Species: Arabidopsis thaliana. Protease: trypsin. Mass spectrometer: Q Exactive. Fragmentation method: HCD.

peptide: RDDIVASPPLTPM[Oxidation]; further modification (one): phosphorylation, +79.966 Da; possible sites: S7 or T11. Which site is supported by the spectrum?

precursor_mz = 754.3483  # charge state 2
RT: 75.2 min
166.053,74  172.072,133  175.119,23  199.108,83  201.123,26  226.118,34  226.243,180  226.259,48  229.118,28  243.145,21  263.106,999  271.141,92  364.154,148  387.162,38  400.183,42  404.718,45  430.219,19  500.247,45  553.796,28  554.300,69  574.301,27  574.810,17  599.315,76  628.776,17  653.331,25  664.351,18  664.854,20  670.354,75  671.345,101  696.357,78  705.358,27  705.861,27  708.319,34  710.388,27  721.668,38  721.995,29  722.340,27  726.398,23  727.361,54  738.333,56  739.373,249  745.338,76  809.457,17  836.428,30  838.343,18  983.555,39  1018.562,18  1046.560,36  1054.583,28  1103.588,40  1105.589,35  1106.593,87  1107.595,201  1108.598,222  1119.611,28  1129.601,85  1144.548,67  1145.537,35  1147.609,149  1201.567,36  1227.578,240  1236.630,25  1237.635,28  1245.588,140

The site that agrees with y3 at 364.154, y6 at 671.345 and b10 at 1144.548 is S7 and not T11. The residue carrying it is S7: RDDIVAS[Phospho]PPLTPM[Oxidation].

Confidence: confident, 99%
Fragment assignments: 263.11: y2, 739.37: b7-H3PO4, 1227.58: b11-H2O, 1147.61: b11-H3PO4, 364.15: y3, 1245.59: b11, 671.35: y6, 199.11: y2-CH4SO, 745.34: precursor-H2O²⁺, 599.32: b5, 670.35: b6, 166.05: y1, 1144.55: b10, 500.25: b4, 387.16: b3, 1046.56: b10-H3PO4, 836.43: b8-H3PO4, 229.12: int(DI), 705.86: precursor-H3PO4²⁺ isotope, 705.36: precursor-H3PO4²⁺, 201.12: int(DI-CO), 653.33: b6-NH3, 838.34: y7